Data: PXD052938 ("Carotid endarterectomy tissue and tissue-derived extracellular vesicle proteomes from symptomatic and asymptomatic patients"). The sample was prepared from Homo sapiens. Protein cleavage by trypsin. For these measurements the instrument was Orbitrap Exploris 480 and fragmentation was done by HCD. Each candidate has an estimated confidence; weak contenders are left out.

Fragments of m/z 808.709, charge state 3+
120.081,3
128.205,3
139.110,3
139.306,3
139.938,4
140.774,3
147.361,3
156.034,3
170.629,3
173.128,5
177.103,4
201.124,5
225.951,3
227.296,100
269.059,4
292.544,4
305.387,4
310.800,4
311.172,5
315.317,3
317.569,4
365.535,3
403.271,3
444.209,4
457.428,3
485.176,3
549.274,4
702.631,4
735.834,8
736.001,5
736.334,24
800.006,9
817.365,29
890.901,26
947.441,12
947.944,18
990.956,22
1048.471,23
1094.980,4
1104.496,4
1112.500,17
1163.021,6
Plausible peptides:
1. VTQDSLFYSSNEFEEYPGRR 0.90
Modified residues: none; Elemental formula: C107H154N28O37; Calculated monoisotopic mass: 2423.1030 Da; Cleavages seen: 8 of 19; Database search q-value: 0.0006; Species: Homo sapiens; Neutral mass: 2423.105 Da
Peak labels:
120.081,3 = imm. F
128.205,3 = unassigned
139.110,3 = unassigned
139.306,3 = unassigned
139.938,4 = unassigned
140.774,3 = unassigned
147.361,3 = unassigned
156.034,3 = unassigned
170.629,3 = unassigned
173.128,5 = a2
177.103,4 = unassigned
201.124,5 = b2
225.951,3 = unassigned
227.296,100 = unassigned
269.059,4 = unassigned
292.544,4 = unassigned
305.387,4 = unassigned
310.800,4 = unassigned
311.172,5 = b3-H2O
315.317,3 = unassigned
317.569,4 = unassigned
365.535,3 = unassigned
403.271,3 = unassigned
444.209,4 = b4
457.428,3 = unassigned
485.176,3 = unassigned
549.274,4 = unassigned
702.631,4 = unassigned
735.834,8 = y12²⁺
736.001,5 = unassigned
736.334,24 = unassigned
800.006,9 = unassigned
817.365,29 = y13²⁺
890.901,26 = y14²⁺
947.441,12 = y15²⁺
947.944,18 = y15²⁺ M+1
990.956,22 = y16²⁺
1048.471,23 = y17²⁺
1094.980,4 = unassigned
1104.496,4 = unassigned
1112.500,17 = y18²⁺
1163.021,6 = y19²⁺